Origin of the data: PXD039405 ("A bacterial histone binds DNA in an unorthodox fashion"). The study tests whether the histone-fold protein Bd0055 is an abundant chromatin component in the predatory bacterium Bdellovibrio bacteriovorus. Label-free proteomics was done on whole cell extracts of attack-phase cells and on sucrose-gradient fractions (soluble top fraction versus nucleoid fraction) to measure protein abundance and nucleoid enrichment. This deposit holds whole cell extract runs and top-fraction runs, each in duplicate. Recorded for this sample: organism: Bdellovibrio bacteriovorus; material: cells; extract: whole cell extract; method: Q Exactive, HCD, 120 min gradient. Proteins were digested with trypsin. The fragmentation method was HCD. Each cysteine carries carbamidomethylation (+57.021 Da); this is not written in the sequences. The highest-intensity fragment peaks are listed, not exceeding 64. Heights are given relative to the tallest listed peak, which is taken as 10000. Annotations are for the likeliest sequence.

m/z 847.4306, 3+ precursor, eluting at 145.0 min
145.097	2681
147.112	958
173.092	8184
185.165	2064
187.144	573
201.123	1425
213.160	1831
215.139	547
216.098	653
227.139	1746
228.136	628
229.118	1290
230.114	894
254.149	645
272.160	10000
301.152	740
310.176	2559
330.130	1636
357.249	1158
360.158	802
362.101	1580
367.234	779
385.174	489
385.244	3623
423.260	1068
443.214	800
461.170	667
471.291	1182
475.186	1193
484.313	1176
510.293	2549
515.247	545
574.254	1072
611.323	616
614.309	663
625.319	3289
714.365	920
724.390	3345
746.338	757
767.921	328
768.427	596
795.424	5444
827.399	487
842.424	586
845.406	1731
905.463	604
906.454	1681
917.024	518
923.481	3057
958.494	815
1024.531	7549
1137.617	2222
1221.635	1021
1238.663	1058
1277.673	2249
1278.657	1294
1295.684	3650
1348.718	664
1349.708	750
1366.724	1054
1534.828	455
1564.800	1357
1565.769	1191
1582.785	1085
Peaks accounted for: y1 +K = 147.112, y2 +Y = 310.176, y3 +L = 423.260, y4 +S = 510.293, y5 +D = 625.319, y6 +V = 724.390, y7 +A = 795.424, y8 +Q = 923.481, y9 +T = 1024.531, y10 +L = 1137.617, y11 +T = 1238.663, y12 +G = 1295.684, y13 +A = 1366.724, y15 +DT = 1582.785, b2 +TA = 173.092, b3 +V = 272.160, b4 +I = 385.244, b5 +V = 484.313, b7 +DD = 714.365, b8 +M = 845.406, b9 +I = 958.494, y8-NH3 = 906.454, y11-NH3 = 1221.635, y11-NH3++ = 611.323, y12-H2O = 1277.673, y12-NH3 = 1278.657, y13-H2O = 1348.718, y15-NH3 = 1565.769, b3-H2O = 254.149, b4-H2O = 367.234, b8-H2O = 827.399, a2 = 145.097, a4 = 357.249, int VI-CO = 185.165, int TL-CO = 187.144, int SL = 201.123, int VI = 213.160, int TL = 215.139, int ID = 229.118, int TQ = 230.114, int TQA = 301.152, int VDD = 330.130, int DMI = 360.158, int DDM = 362.101, int IVDD = 443.214, int VDDM = 461.170, int DDMI = 475.186
Match: TAVIVDDMIDTAGTLTQAVDSLYK
Probability correct: 99%
Modifications: none
Theoretical neutral mass: 2539.2727 Da
Error: -1.1 ppm
Explained intensity: 88%
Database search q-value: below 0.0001
Source protein: Ribose-phosphate pyrophosphokinase (prs, A0A1Z3N6K3)
Location: 216-239
Organism: Bdellovibrio bacteriovorus
Residues the ladder does not order: T1-A2, D10-T11